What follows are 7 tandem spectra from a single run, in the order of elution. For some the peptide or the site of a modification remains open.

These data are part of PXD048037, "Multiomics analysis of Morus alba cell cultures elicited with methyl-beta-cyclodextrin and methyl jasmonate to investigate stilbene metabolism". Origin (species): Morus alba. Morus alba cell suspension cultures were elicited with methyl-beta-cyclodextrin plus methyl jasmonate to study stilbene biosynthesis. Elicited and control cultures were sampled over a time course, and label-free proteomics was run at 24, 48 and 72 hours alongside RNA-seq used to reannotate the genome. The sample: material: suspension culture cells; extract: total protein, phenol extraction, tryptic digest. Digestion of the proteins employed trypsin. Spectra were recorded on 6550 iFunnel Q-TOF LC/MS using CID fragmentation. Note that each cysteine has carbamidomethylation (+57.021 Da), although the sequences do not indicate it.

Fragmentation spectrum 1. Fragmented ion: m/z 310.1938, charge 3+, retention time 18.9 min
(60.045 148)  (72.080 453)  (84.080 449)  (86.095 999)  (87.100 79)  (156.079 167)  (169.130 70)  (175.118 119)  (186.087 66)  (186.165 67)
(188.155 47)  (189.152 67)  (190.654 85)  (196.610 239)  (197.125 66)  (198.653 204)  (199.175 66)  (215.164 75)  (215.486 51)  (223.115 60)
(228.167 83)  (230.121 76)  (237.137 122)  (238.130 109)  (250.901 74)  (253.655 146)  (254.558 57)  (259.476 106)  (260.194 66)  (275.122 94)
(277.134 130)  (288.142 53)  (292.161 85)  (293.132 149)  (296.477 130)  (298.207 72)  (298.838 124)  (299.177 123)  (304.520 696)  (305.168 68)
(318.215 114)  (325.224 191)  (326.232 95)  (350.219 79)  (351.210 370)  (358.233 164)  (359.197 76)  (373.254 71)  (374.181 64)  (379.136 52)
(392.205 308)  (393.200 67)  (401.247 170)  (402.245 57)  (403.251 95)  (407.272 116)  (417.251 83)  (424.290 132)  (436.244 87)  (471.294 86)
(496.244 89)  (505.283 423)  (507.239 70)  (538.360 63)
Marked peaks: imm(V) = 72.080, imm(K-NH3) = 84.080, imm(L/I) = 86.095, imm(L/I) 13C = 87.100, y1 = 156.079, y3++ = 196.610, b2 = 228.167, internal-VH = 237.137, y2 = 293.132, precursor-NH3+++ = 304.520, b3 = 325.224, internal-LVH = 350.219, y6++ = 351.210, y3 = 392.205, b4-NH3 = 407.272, b4 = 424.290, y4 = 505.283
First choice: KVPVLVHH [90%]

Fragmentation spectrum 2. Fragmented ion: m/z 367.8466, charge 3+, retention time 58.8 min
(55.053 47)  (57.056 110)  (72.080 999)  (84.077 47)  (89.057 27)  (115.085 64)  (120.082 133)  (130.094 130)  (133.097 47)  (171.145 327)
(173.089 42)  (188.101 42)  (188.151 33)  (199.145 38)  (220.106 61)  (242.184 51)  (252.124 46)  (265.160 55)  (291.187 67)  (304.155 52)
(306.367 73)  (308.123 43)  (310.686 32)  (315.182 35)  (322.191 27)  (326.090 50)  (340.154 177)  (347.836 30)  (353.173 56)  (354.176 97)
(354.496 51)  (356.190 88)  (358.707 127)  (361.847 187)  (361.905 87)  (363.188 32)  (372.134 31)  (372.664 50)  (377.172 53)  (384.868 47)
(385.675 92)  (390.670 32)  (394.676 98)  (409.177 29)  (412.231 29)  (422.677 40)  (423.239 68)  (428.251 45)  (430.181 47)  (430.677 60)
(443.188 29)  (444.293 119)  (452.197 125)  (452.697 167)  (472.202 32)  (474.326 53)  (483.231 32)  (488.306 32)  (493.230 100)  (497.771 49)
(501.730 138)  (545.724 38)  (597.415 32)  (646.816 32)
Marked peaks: none made
First choice: not identified

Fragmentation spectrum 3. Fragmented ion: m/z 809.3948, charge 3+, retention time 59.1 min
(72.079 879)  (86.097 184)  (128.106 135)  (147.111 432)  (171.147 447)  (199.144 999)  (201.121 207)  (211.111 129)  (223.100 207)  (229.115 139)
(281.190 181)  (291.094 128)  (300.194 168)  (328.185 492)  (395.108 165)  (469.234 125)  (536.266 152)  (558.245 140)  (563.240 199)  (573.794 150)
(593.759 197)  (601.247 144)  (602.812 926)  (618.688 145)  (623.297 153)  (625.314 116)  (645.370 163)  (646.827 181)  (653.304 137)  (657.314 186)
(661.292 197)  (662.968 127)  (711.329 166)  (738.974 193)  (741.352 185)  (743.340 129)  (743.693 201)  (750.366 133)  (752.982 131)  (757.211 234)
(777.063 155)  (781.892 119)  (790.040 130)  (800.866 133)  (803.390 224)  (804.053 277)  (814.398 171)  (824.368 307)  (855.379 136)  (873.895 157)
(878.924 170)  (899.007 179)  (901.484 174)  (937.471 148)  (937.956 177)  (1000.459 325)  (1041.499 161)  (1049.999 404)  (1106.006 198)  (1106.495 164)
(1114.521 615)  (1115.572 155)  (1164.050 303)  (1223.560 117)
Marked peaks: none made
First choice: no peptide assigned

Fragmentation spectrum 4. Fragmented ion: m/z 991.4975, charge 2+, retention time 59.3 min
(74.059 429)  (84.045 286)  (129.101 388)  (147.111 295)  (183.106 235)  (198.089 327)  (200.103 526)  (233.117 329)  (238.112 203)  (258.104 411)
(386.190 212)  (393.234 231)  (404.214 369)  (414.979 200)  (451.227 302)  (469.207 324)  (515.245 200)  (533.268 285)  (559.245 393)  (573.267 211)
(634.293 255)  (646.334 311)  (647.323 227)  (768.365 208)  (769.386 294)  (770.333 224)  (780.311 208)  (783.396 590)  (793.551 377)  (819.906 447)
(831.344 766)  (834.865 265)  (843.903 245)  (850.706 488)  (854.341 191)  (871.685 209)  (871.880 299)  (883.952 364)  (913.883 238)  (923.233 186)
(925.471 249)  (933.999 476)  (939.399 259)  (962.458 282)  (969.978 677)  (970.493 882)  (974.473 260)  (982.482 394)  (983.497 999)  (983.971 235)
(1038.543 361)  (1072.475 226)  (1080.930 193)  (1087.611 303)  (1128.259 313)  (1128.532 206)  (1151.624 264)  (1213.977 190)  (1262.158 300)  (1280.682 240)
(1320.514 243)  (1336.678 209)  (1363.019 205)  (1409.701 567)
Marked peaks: imm(T) = 74.059, imm(E-H2O) = 84.045, y1-H2O = 129.101, y1 = 147.111, b2-H2O = 198.089, y3 = 404.214, internal-AHLE = 451.227, y4-H2O = 515.245, b5 = 573.267, y5 = 646.334, y13++ = 769.386, y6 = 783.396, y14++ = 819.906, b7 = 831.344, y15++ = 883.952, y8 = 925.471, precursor-H2O++ = 982.482, y9 = 1038.543, b10 = 1128.532, y10 = 1151.624, y11 = 1280.682, y12 = 1409.701
First choice: (+43.01)-TAQTQEELLAAHLEQEK [75%]

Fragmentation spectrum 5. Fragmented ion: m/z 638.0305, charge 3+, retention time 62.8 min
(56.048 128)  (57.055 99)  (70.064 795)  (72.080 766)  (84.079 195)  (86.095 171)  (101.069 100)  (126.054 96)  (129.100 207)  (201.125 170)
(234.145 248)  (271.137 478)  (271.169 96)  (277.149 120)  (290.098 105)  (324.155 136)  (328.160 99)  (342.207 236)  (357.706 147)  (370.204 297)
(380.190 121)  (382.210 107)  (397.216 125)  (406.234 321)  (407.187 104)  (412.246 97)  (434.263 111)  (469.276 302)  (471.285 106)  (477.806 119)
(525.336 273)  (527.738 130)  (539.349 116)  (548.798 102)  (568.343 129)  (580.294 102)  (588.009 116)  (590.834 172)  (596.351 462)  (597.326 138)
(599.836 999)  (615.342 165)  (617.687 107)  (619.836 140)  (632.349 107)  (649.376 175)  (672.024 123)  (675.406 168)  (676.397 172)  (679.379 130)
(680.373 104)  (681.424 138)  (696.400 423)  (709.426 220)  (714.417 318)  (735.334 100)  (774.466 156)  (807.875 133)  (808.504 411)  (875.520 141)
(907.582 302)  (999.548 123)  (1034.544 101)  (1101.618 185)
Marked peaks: imm(P) = 70.064, imm(V) = 72.080, imm(L/I) = 86.095, imm(Q) = 101.069, b2 = 201.125, y2 = 234.145, internal-PPE = 324.155, b7++ = 357.706, b8++ = 406.234, y4 = 434.263, b4 = 471.285, y11-H2O++ = 590.834, b6-H2O = 597.326, y11++ = 599.836, b6 = 615.342, precursor-NH3+++ = 632.349, y12++ = 649.376, y6 = 675.406, b7-H2O = 696.400, b7 = 714.417, y7 = 774.466, y8 = 875.520, y10 = 1101.618
First choice: VTVK(+43.01)GSVPPETVLQTVSK [75%]

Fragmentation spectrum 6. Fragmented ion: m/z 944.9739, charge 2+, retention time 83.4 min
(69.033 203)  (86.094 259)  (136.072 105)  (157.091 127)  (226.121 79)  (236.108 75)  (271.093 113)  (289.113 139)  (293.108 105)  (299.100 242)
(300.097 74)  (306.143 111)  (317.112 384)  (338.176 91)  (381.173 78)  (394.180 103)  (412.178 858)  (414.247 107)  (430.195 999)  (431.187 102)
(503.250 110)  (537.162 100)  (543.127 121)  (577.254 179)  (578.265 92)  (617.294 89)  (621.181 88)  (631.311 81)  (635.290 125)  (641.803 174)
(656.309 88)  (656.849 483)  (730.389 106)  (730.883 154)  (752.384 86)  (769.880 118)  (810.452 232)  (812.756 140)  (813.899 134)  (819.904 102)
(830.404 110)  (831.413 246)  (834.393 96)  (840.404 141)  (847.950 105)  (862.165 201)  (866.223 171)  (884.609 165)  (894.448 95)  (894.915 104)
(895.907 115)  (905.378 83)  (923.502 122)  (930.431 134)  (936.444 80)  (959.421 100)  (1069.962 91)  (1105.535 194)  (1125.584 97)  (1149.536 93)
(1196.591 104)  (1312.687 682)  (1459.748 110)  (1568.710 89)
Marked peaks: imm(L/I) = 86.094, a3 = 289.113, b3-H2O = 299.100, b3 = 317.112, y3-NH3 = 338.176, b4-H2O = 412.178, b4 = 430.195, internal-PYEL = 503.250, b5 = 577.254, internal-PYELQ = 631.311, b6-H2O = 656.309, y11++ = 656.849, y12++ = 730.389, y7 = 810.452, precursor-NH3++ = 936.444, y11 = 1312.687, y12 = 1459.748
First choice: (+27.99)-SNSLFPYELQEVVHAK [35%]

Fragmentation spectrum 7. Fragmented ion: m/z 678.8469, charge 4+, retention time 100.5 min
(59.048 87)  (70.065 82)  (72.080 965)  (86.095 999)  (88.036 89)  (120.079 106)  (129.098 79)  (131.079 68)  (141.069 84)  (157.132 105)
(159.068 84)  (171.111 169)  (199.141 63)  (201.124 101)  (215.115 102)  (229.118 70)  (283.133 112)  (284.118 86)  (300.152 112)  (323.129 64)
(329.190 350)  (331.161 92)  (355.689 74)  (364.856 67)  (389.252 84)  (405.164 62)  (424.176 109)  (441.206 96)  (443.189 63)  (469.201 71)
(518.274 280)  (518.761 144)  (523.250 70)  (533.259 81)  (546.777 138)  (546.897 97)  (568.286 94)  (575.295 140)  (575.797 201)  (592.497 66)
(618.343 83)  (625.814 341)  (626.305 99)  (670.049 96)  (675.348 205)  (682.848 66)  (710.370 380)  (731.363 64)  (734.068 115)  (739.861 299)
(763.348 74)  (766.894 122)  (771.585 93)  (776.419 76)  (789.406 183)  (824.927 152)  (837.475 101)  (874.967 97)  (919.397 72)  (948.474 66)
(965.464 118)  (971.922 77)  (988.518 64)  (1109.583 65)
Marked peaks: imm(P) = 70.065, imm(V) = 72.080, imm(L/I) = 86.095, imm(F) = 120.079, internal-VA = 171.111, internal-VT = 201.124, y2-NH3 = 215.115, internal-VE = 229.118, internal-AVE = 300.152, y3 = 329.190, y6++ = 355.689, y10+++ = 364.856, y9++ = 518.274, y10++ = 546.777, y11++ = 575.295, y12++ = 625.814, y13++ = 675.348, y6 = 710.370, y14-NH3++ = 731.363, y14++ = 739.861, y15++ = 789.406, y16++ = 824.927, b9 = 965.464
First choice: ADFYQLAGVVAVEVTGGPEVPFHPGR [90%]